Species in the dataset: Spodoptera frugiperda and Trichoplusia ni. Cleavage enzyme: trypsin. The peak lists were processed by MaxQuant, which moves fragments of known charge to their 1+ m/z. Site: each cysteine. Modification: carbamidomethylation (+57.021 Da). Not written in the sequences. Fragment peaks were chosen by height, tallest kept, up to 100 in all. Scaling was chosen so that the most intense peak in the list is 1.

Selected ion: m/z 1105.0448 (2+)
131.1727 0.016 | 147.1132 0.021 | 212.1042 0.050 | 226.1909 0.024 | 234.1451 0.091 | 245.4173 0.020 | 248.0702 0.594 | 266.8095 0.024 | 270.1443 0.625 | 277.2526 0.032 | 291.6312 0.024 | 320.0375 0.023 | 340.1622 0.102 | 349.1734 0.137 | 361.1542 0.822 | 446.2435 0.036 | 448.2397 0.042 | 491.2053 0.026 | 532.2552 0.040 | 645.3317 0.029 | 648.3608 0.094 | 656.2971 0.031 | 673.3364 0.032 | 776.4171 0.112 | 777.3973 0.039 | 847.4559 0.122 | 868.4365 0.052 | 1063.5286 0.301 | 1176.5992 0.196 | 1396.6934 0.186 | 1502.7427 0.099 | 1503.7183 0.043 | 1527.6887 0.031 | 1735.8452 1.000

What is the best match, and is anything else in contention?
SCLIPNQGYLSEAGASLVDSK (0.99)

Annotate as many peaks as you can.
y1 = 147.1132 | PN internal = 212.1042 | y2 = 234.1451 | b2 = 248.0702 | PNQ internal = 340.1622 | y3 = 349.1734 | b3 = 361.1542 | y4 = 448.2397 | y6 = 648.3608 | PNQGYL internal = 673.3364 | y8 = 776.4171 | y9 = 847.4559 | y17 2+ = 868.4365 | y11 = 1063.5286 | y12 = 1176.5992 | y14 = 1396.6934 | y17 = 1735.8452

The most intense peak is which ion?
The identity of the m/z 1735.8452 peak is y17: the last 17 residues (PNQGYLSEAGASLVDSK), charge 1+.

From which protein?
Phosphatidylinositol 4-kinase type 2 (LOC118277859, A0A9R0DGS4, Spodoptera frugiperda), residues 161 to 181; the same sequence is also encoded elsewhere (other genes: 2).